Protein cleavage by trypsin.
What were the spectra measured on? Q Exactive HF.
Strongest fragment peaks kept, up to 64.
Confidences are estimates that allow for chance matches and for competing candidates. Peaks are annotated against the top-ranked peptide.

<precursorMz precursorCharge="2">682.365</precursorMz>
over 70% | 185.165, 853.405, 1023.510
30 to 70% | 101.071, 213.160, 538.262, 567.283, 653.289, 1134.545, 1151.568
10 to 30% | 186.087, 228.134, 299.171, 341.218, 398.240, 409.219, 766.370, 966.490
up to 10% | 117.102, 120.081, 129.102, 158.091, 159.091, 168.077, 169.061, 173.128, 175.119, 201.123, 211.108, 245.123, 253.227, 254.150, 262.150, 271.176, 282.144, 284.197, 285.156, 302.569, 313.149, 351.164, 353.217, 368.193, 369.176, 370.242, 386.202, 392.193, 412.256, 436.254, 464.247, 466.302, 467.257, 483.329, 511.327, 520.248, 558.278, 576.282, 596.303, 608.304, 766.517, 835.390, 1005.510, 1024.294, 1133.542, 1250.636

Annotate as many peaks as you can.
175.119  y1
262.150  y2
409.219  y3
538.262  y4
653.289  y5
766.370  y6
853.405  y7
966.490  y8
1023.510  y9
1151.568  y10
576.282  y10^2+
1250.636  y11
213.160  b2
341.218  b3
398.240  b4
511.327  b5
158.091  y1-NH3
245.123  y2-NH3
392.193  y3-NH3
520.248  y4-H2O
835.390  y7-H2O
1134.545  y10-NH3
567.283  y10-H2O^2+
185.165  a2
370.242  a4
483.329  a5
173.128  internal LS-CO
186.087  internal QG
201.123  internal LS
228.134  internal VQ
285.156  internal VQG
299.171  internal QGL
386.202  internal QGLS
101.071  imm(Q)
120.081  imm(F)

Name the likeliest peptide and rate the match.
IVQGLSIDEFSR
Assignment confidence: very strong, 99%

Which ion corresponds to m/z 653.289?
For m/z 653.289, the assignment is y5: the last 5 residues (DEFSR), charge 1+.

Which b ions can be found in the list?
b2, b3, b4 and b5.